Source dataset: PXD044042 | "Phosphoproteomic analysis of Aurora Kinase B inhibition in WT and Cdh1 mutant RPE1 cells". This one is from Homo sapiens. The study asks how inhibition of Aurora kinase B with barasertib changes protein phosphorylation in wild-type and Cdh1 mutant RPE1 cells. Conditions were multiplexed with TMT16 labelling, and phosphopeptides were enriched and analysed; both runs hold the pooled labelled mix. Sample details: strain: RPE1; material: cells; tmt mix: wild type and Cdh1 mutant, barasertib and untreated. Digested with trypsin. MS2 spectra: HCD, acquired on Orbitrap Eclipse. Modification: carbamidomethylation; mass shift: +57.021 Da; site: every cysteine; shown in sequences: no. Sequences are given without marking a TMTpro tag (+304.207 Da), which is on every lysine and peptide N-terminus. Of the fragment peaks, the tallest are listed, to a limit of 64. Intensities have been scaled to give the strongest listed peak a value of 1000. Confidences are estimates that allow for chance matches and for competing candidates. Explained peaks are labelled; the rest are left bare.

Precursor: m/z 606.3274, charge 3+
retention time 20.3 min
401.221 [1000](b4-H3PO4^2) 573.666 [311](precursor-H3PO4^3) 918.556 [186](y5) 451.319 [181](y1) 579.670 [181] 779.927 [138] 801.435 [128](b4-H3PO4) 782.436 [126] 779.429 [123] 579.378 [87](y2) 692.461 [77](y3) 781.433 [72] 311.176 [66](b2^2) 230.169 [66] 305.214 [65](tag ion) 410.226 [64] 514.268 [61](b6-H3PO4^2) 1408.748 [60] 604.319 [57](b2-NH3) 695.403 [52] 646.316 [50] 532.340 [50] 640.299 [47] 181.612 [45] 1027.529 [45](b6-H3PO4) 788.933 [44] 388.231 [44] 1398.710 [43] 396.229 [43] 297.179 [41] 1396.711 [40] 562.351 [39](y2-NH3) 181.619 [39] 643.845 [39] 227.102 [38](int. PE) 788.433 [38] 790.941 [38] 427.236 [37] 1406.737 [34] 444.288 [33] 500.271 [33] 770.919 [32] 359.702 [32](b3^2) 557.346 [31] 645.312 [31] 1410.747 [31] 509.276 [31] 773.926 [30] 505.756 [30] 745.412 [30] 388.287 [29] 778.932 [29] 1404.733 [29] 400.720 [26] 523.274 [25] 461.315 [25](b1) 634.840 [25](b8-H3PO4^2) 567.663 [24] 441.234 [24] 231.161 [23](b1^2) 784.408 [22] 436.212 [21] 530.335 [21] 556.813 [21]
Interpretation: RCPT(ph)PEIQK
Conf.: 99%
Other candidates: -
Chemical formula: C63[13C]14H132N17[15N]4O24PS | Backbone bonds with an ion: 7 of 8 | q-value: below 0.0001 | From protein: Ubiquitin carboxyl-terminal hydrolase 8 (USP8, P40818) | Position in protein: 574-582 | Organism: Homo sapiens | Measured neutral mass: 1815.960 Da | Order not fixed by the main ion series: P5-E6